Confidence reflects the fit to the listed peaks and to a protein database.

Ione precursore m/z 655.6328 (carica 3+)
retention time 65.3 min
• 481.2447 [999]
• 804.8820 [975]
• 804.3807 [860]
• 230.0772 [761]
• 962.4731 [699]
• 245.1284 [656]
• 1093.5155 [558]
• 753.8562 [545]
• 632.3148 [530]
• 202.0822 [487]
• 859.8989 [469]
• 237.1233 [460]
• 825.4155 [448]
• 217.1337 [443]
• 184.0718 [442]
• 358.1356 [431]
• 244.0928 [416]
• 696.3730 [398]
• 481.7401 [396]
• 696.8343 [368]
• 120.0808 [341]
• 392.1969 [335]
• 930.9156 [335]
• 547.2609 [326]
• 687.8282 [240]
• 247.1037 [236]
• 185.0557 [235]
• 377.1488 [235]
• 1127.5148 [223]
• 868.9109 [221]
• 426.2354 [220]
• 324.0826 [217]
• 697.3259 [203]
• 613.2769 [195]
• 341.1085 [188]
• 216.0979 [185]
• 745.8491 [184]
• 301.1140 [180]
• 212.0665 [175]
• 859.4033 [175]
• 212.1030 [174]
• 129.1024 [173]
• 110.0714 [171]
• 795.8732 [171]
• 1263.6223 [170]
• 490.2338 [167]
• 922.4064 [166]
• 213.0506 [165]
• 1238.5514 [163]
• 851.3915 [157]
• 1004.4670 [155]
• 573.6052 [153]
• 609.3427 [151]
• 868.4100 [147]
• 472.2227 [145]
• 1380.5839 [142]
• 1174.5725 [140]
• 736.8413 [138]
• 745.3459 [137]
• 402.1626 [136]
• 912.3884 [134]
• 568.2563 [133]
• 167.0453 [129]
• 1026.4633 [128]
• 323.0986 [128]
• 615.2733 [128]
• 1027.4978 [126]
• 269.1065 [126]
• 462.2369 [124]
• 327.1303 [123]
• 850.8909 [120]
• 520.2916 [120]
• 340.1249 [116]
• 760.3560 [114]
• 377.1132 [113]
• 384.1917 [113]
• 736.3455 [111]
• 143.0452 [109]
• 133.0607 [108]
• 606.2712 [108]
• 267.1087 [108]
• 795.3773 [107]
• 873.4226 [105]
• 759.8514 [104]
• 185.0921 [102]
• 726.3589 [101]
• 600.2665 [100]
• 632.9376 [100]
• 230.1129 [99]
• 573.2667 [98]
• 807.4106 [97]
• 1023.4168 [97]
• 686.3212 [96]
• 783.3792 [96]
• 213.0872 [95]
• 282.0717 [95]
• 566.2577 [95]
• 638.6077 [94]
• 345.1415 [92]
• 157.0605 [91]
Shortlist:
1. NDQTNEGIMHESKPFFA 0.99
Mods: none; Elemental formula: C85H125N23O29S; Calculated mass: 1963.8734 Da; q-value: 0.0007; Protein match: Carbamoyl-phosphate synthase [ammonia], mitochondrial (CPS1, P31327); Species: Homo sapiens; Measured neutral mass: 1963.877 Da; Order taken from the database: N1-D2, G7-I8, F16-A17
Peak assignments: 110.0714 [immonium H], 120.0808 [immonium F], 202.0822 [a2], 212.0665 [b2-H2O], 212.1030 [int QT-H2O], 213.0506 [b2-NH3], 216.0979 [int TN], 217.1337 [int PF-CO], 230.0772 [b2], 230.1129 [int QT], 237.1233 [y2], 244.0928 [int DQ], 245.1284 [int PF], 267.1087 [int HE], 269.1065 [int MH], 301.1140 [int NEG], 327.1303 [int DQT-H2O], 340.1249 [b3-H2O], 341.1085 [b3-NH3], 345.1415 [int DQT], 358.1356 [b3], 384.1917 [y3], 392.1969 [int PFF], 402.1626 [int TNEG], 481.2447 [y4], 481.7401 [y8++], 520.2916 [int KPFF], 547.2609 [y9++], 609.3427 [y5], 632.3148 [y11++], 687.8282 [y12-H2O++], 696.3730 [y6], 696.8343 [y12++], 745.3459 [y13-NH3++], 745.8491 [y13-NH3++ isotope], 753.8562 [y13++], 795.3773 [y14-H2O++], 795.8732 [y14-NH3++], 804.3807 [y14++], 804.8820 [y14++ isotope], 807.4106 [y7-H2O], 825.4155 [y7], 859.4033 [y15-H2O++], 859.8989 [y15-NH3++], 868.4100 [y15++], 868.9109 [y15++ isotope], 962.4731 [y8], 1093.5155 [y9], 1263.6223 [y11]

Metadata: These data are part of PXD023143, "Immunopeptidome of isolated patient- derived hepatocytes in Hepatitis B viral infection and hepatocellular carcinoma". The sample was prepared from Homo sapiens. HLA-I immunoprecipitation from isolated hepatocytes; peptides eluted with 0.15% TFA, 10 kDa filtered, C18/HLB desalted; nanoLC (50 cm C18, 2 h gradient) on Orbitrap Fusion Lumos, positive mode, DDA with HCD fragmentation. The sample: extract: HLA-I bound peptides (immunoprecipitation). Protease: none. Fragmentation by HCD; spectra measured on Orbitrap Fusion Lumos.